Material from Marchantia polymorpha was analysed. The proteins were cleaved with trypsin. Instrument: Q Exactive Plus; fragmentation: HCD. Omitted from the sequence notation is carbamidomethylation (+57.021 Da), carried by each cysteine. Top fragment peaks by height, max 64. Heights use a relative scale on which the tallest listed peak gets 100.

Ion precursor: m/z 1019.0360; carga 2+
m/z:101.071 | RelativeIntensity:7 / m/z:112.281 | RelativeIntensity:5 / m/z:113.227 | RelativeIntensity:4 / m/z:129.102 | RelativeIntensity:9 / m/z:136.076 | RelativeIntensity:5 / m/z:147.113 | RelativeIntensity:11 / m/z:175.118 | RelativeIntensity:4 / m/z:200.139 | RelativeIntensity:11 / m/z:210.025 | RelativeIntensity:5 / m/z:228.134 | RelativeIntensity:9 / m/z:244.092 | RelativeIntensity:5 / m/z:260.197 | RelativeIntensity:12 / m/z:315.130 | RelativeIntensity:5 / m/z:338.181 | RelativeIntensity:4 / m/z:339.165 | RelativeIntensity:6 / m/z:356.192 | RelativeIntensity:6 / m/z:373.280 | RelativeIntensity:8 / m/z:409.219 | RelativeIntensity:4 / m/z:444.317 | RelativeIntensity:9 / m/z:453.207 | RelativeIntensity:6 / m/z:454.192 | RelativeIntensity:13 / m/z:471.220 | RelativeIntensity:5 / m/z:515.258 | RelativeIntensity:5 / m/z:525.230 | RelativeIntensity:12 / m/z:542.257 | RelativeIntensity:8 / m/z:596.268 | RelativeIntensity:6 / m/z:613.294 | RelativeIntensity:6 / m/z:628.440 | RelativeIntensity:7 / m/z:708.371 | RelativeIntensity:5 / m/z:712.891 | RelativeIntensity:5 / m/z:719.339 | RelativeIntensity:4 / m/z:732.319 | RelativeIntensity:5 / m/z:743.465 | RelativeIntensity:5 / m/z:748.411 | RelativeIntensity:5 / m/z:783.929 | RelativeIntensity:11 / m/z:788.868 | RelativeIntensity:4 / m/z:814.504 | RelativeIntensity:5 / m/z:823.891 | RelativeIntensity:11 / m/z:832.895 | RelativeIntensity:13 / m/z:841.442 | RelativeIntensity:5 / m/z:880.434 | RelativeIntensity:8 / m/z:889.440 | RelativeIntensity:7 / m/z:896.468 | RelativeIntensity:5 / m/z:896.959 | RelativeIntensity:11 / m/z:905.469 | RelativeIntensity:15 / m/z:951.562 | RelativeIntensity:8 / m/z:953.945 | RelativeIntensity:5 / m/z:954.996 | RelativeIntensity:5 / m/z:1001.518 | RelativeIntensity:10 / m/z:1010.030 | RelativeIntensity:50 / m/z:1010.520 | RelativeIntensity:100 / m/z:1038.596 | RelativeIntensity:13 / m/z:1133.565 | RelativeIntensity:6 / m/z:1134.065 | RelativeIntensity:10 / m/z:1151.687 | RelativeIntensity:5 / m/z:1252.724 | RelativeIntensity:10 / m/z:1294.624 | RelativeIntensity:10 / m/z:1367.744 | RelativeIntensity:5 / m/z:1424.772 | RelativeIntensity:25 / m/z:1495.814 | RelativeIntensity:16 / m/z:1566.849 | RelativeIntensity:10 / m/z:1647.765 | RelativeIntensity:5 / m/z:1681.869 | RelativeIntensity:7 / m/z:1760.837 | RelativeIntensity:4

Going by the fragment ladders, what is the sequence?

Precursor m/z = 1019.0360, charge = 2+, neutral mass = 2036.057 Da.

y ladder, starting at 19.018 for water plus a proton, read from the C-terminus:
y1 147.113: +128.095 = K
y2 260.197: +113.084 = L/I
y3 373.280: +113.083 = L/I
y4 444.317: +71.037 = A
y6 628.440: +184.123 = maybe A + L/I; order not shown
y7 743.465: +115.025 = D
y8 814.504: +71.039 = A
y9 951.562: +137.058 = H
y10 1038.596: +87.034 = S
y11 1151.687: +113.091 = L/I
y12 1252.724: +101.037 = T
y13 1367.744: +115.020 = D
y14 1424.772: +57.028 = G
y15 1495.814: +71.042 = A
y16 1566.849: +71.035 = A
y17 1681.869: +115.020 = D
Beyond the last y ion, up to the whole peptide (MH+): 355.20 = a gap of unknown composition

b series, N-terminal residue first, counted from a proton (1.007):
b2 228.134: +227.127 = maybe A + R, or L/I + N, or Q + V; order not shown
b3 356.192: +128.058 = Q
b4 471.220: +115.028 = D
b5 542.257: +71.037 = A
b6 613.294: +71.037 = A

Putting the steps together: [227.127]QDAAGDTLSHAD[184.123]ALLK. This is not a full sequence. Leu and Ile weigh the same, so both are written L.

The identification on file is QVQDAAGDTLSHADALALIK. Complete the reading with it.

227.127 = QV (calculated 227.127)
184.123 = AL (calculated 184.121)
Peptide mass: 2036.054 Da (calculated).

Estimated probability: 99%
Identified fragments:
| m/z | ion |
|---|---|
| 101.071 | a1 |
| 129.102 | y1-H2O |
| 147.113 | y1 |
| 200.139 | a2 |
| 228.134 | b2 |
| 244.092 | int QD |
| 260.197 | y2 |
| 315.130 | int QDA |
| 338.181 | b3-H2O |
| 339.165 | b3-NH3 |
| 356.192 | b3 |
| 373.280 | y3 |
| 409.219 | int LSHA |
| 444.317 | y4 |
| 453.207 | b4-H2O |
| 454.192 | b4-NH3 |
| 471.220 | b4 |
| 525.230 | b5-NH3 |
| 542.257 | b5 |
| 596.268 | b6-NH3 |
| 613.294 | b6 |
| 628.440 | y6 |
| 712.891 | y14^2 |
| 732.319 | b15-NH3^2 |
| 743.465 | y7 |
| 748.411 | y15^2 |
| 783.929 | y16^2 |
| 788.868 | b16-NH3^2 |
| 814.504 | y8 |
| 823.891 | b17-H2O^2 |
| 832.895 | b17^2 |
| 841.442 | y17^2 |
| 880.434 | b18-H2O^2 |
| 889.440 | b18^2 |
| 896.468 | y18-H2O^2 |
| 896.959 | y18-NH3^2 |
| 905.469 | y18^2 |
| 951.562 | y9 |
| 954.996 | y19^2 |
| 1010.030 | precursor-H2O^2 |
| 1010.520 | precursor-NH3^2 |
| 1038.596 | y10 |
| 1151.687 | y11 |
| 1252.724 | y12 |
| 1367.744 | y13 |
| 1424.772 | y14 |
| 1495.814 | y15 |
| 1566.849 | y16 |
| 1647.765 | b17-NH3 |
| 1681.869 | y17 |
| 1760.837 | b18-NH3 |